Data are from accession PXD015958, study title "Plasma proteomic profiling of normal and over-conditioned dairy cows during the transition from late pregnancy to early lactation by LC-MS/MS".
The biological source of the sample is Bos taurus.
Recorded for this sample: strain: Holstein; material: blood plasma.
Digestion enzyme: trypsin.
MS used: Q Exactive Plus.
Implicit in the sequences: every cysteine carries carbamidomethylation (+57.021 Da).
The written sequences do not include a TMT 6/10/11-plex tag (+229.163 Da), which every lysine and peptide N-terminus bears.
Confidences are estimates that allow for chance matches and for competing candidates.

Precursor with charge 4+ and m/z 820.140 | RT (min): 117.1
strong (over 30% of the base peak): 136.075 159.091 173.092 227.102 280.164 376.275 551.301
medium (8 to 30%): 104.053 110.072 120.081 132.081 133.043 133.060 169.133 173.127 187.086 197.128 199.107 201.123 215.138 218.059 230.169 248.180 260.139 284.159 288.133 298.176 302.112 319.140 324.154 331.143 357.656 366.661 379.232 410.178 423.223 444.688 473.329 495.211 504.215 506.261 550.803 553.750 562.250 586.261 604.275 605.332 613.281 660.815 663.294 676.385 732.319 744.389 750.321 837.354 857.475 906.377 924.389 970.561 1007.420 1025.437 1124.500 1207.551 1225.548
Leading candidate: CGDTSSSTVTLGCLVSSYMPEPVTVTWN [highly likely, 90%]
Elemental formula: C137[13C]4H222N33[15N]O49S3
Monoisotopic mass: 3276.5192 Da
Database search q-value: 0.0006
Peptide ends: one end was not made by the enzyme
Order taken from the database: C1-D3, L11-T26
Peaks accounted for:
- 104.053: imm(M)
- 133.043: imm(C(cam))
- 133.060: y1+
- 136.075: imm(Y)
- 159.091: imm(W)
- 230.169: cleaved tag
- 280.164: int. PVT-H2O
- 298.176: int. PVT
- 302.112: y2-NH3+
- 319.140: y2+
- 324.154: int. PEP
- 331.143: int. LGC
- 423.223: int. PEPV
- 562.250: b3+
- 663.294: b4+
- 732.319: b5-H2O+
- 750.321: b5+
- 837.354: b6+
- 906.377: b7-H2O+
- 924.389: b7+
- 1007.420: b8-H2O+
- 1025.437: b8+
- 1124.500: b9+
- 1207.551: b10-H2O+
- 1225.548: b10+